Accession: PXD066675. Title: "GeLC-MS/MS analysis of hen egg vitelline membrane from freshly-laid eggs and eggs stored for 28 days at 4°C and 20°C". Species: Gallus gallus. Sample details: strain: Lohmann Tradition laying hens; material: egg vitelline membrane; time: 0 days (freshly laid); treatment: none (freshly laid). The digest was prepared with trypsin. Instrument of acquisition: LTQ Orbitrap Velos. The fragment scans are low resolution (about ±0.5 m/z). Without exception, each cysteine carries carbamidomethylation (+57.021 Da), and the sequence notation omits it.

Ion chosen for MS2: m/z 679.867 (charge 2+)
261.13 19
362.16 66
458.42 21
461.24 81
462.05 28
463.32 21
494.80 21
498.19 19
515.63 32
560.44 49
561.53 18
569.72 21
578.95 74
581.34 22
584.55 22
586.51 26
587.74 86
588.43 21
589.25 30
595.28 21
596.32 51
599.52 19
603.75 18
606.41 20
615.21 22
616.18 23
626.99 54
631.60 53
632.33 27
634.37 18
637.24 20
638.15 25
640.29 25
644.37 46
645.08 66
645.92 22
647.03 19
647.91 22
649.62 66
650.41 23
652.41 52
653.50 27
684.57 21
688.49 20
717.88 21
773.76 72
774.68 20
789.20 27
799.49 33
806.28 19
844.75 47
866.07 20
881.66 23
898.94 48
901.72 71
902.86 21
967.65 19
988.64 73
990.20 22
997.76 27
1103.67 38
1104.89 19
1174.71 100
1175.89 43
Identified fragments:
ion	m/z
y3	261.13
y4	362.16
y5	461.24
y6	560.44
y8	773.76
y9	844.75
y10	901.72
y11	988.64
y11^2+	494.80
y12	1103.67
y13	1174.71
y14^2+	644.37
b5	458.42
b7	586.51
b9	799.49
b11	997.76
b10-NH3	881.66
y5 M+1	462.05
y6 M+1	561.53
y8 M+1	774.68
y10 M+1	902.86
y13 M+1	1175.89
Putative peptide: AIADSGANVVVTGGK - firm
PTMs: none
Calculated monoisotopic mass: 1357.7201 Da
Share of listed intensity explained: 42%
Cleavages seen: 11 of 14
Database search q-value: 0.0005
From protein: T-complex protein 1 subunit theta (CCT8, Q6EE31)
Location: 282-296
Observed mass: 1357.719 Da
Stretches of unproven order: N8-V9, G13-K15